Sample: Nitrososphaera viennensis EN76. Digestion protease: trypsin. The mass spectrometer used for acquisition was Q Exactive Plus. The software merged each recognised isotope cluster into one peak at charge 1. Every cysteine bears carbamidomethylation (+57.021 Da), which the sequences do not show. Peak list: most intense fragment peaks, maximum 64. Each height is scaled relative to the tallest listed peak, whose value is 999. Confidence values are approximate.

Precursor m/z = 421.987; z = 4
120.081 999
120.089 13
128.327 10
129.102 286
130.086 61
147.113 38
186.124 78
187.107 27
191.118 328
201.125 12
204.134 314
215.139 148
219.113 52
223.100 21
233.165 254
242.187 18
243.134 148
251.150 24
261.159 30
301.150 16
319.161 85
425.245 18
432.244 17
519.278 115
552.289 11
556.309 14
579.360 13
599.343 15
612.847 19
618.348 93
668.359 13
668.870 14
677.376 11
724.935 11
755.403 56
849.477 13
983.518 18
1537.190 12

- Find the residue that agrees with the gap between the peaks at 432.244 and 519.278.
  The gap amounts to 87.034; the matching residue is serine (S) at residue mass 87.032.

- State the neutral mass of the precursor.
  1683.919 Da; that is (m/z − 1.00728) times 4.

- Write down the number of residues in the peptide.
  The peptide is 15 residues long.

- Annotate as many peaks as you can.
  Imm-F: 120.081
y1-H2O: 129.102
y1-NH3: 130.086
y1: 147.113
y2-H2O: 186.124
y2-NH3: 187.107
a2: 191.118
internal SI: 201.125
y2: 204.134
internal LE-CO: 215.139
b2: 219.113
internal FL-CO: 233.165
internal IK: 242.187
internal LE: 243.134
internal LH: 251.150
internal FL: 261.159
y3-H2O: 301.150
y3: 319.161
y4: 432.244
y5: 519.278
y10²⁺: 556.309
y11²⁺: 612.847
y6: 618.348
y12-H2O²⁺: 668.359
y12²⁺: 677.376
y7: 755.403
y9: 983.518

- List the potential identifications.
  1. AFLEIKDLHVSIDGK | 99%

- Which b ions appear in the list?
  b2.

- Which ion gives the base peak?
  What appears at m/z 120.081 is Imm-F, namely the immonium ion of phenylalanine.